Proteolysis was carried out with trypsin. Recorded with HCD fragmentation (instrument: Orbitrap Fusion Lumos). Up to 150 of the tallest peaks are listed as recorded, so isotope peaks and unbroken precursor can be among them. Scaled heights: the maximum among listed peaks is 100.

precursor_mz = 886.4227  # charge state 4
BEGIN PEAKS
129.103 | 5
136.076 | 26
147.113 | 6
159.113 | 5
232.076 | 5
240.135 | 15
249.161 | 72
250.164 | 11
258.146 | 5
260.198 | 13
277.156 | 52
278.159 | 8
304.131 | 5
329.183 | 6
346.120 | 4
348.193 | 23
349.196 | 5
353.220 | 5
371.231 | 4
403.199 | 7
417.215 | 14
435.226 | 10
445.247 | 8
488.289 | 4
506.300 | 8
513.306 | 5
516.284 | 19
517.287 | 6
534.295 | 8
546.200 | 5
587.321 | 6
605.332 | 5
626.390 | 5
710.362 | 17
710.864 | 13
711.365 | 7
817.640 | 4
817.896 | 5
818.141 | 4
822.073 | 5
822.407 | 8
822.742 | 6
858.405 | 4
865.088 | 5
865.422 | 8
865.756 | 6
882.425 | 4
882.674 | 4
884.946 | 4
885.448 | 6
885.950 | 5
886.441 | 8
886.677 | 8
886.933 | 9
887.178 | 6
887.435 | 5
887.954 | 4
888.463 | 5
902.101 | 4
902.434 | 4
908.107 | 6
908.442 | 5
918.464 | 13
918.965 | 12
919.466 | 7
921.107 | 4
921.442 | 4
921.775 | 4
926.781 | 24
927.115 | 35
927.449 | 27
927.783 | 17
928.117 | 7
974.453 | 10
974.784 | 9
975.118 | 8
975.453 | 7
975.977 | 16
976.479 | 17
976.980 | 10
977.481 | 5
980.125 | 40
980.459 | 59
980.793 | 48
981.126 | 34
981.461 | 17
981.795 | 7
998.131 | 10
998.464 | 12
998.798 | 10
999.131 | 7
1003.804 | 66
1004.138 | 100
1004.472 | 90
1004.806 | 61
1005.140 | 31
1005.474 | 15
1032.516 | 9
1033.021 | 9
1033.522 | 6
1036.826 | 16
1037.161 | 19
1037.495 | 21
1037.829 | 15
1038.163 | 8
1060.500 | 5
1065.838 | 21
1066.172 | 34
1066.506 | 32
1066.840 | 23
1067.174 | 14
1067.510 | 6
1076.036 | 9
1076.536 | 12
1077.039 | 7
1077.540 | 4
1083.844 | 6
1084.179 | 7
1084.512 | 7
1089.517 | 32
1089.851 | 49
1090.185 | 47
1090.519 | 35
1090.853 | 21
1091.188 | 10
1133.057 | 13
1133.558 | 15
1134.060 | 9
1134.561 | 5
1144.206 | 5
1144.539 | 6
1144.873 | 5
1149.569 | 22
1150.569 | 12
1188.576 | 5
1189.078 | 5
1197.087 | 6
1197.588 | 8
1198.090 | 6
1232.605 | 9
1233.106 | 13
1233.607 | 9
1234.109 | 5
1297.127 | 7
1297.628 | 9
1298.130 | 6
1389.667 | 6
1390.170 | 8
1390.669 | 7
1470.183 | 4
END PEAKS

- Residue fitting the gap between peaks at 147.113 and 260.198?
  The gap is 113.085, which matches leucine or isoleucine (L/I), residue mass 113.084.

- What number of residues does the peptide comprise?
  Residue count: 32.

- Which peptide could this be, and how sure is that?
  LYASVAC(+57.02)GQEAQNSIDSNSKPGYREGLEEELK
Certainty: 0.99
Runners-up: none

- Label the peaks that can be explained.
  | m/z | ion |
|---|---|
| 147.11 | y1 |
| 260.20 | y2 |
| 710.36 | y12^2 |
| 918.46 | y16^2 |
| 975.98 | y17^2 |
| 1032.52 | y18^2 |
| 1076.04 | y19^2 |
| 1133.06 | y20^2 |
| 1197.09 | y21^2 |
| 1232.61 | y22^2 |
| 822.07 | y22^3 |
| 1297.13 | y23^2 |
| 865.09 | y23^3 |
| 1389.67 | y25^2 |
| 926.78 | y25^3 |
| 980.13 | y26^3 |
| 1003.80 | y27^3 |
| 1036.83 | y28^3 |
| 1065.84 | y29^3 |
| 1089.52 | y30^3 |
| 277.16 | b2 |
| 348.19 | b3 |
| 435.23 | b4 |
| 534.30 | b5 |
| 605.33 | b6 |
| 129.10 | y1-18 |
| 371.23 | y3-18 |
| 1188.58 | y21-17^2 |
| 417.22 | b4-18 |
| 516.28 | b5-18 |
| 587.32 | b6-18 |
| 249.16 | a2 |
| 506.30 | a5 |
| 232.08 | int. AC(+57.02) |
| 240.14 | int. ASV-18 |
| 258.15 | int. ASV |
| 329.18 | int. ASVA |
| 346.12 | int. C(+57.02)GQ |
| 136.08 | imm. Y |
| 250.16 | a2 M+1 |
| 278.16 | b2 M+1 |
| 349.20 | b3 M+1 |
| 517.29 | b5-18 M+1 |
| 710.86 | y12^2 M+1 |
| 711.37 | y12^2 M+2 |
| 822.41 | y22^3 M+1 |
| 822.74 | y22^3 M+2 |
| 865.42 | y23^3 M+1 |
| 865.76 | y23^3 M+2 |
| 918.97 | y16^2 M+1 |
| 919.47 | y16^2 M+2 |
| 927.12 | y25^3 M+1 |
| 927.45 | y25^3 M+2 |
| 927.78 | y25^3 M+3 |
| 976.48 | y17^2 M+1 |
| 976.98 | y17^2 M+2 |
| 977.48 | y17^2 M+3 |
| 980.46 | y26^3 M+1 |
| 980.79 | y26^3 M+2 |
| 981.13 | y26^3 M+3 |
| 1004.14 | y27^3 M+1 |
| 1004.47 | y27^3 M+2 |
| 1004.81 | y27^3 M+3 |
| 1033.02 | y18^2 M+1 |
| 1033.52 | y18^2 M+2 |
| 1037.16 | y28^3 M+1 |
| 1037.50 | y28^3 M+2 |
| 1037.83 | y28^3 M+3 |
| 1066.17 | y29^3 M+1 |
| 1066.51 | y29^3 M+2 |
| 1066.84 | y29^3 M+3 |
| 1076.54 | y19^2 M+1 |
| 1077.04 | y19^2 M+2 |
| 1077.54 | y19^2 M+3 |
| 1089.85 | y30^3 M+1 |
| 1090.19 | y30^3 M+2 |
| 1090.52 | y30^3 M+3 |
| 1133.56 | y20^2 M+1 |
| 1134.06 | y20^2 M+2 |
| 1134.56 | y20^2 M+3 |
| 1189.08 | y21-17^2 M+1 |
| 1197.59 | y21^2 M+1 |
| 1198.09 | y21^2 M+2 |
| 1233.11 | y22^2 M+1 |
| 1233.61 | y22^2 M+2 |
| 1234.11 | y22^2 M+3 |
| 1297.63 | y23^2 M+1 |
| 1298.13 | y23^2 M+2 |
| 1390.17 | y25^2 M+1 |
| 1390.67 | y25^2 M+2 |

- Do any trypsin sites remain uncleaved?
  Yes; the enzyme missed 1, after R24.

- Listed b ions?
  b2, b3, b4, b5 and b6.

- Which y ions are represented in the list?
  y1, y2, y12, y16, y17, y18, y19, y20, y21, y22, y23, y25, y26, y27, y28, y29 and y30.